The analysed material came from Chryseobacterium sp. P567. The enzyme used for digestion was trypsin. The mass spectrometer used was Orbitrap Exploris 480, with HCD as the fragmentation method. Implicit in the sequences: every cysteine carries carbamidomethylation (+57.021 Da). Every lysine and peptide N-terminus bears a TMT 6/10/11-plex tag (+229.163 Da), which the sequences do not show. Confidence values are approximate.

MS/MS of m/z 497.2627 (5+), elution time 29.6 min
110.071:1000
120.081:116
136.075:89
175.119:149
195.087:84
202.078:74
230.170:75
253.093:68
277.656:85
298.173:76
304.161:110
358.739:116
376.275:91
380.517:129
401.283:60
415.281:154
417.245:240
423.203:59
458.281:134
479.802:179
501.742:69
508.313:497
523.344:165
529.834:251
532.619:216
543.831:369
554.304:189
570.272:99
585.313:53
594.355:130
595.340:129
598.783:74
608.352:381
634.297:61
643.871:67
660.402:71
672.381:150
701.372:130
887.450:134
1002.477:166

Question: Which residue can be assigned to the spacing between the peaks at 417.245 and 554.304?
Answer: It works out to 137.059, which fits histidine (H) (residue mass 137.059).

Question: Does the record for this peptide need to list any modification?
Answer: None to report.

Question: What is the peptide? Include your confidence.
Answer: EKLEGAEAGHDWFHIER (prob. 0.99)

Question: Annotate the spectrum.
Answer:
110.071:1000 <H immonium>
120.081:116 <F immonium>
136.075:89 <n/a>
175.119:149 <y1+>
195.087:84 <internal GH>
202.078:74 <n/a>
230.170:75 <cleaved tag>
253.093:68 <internal HD>
277.656:85 <y4++>
298.173:76 <n/a>
304.161:110 <y2+>
358.739:116 <b2++>
376.275:91 <n/a>
380.517:129 <y8+++>
401.283:60 <n/a>
415.281:154 <b3++>
417.245:240 <y3+>
423.203:59 <y10+++>
458.281:134 <n/a>
479.802:179 <b4++>
501.742:69 <y7++>
508.313:497 <b5++>
523.344:165 <n/a>
529.834:251 <n/a>
532.619:216 <b11+++>
543.831:369 <b6++>
554.304:189 <y4+>
570.272:99 <y8++>
585.313:53 <n/a>
594.355:130 <n/a>
595.340:129 <n/a>
598.783:74 <y9++>
608.352:381 <b7++>
634.297:61 <y10++>
643.871:67 <b8++>
660.402:71 <n/a>
672.381:150 <b9++>
701.372:130 <y5+>
887.450:134 <y6+>
1002.477:166 <y7+>

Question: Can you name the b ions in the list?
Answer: b2, b3, b4, b5, b6, b7, b8, b9 and b11.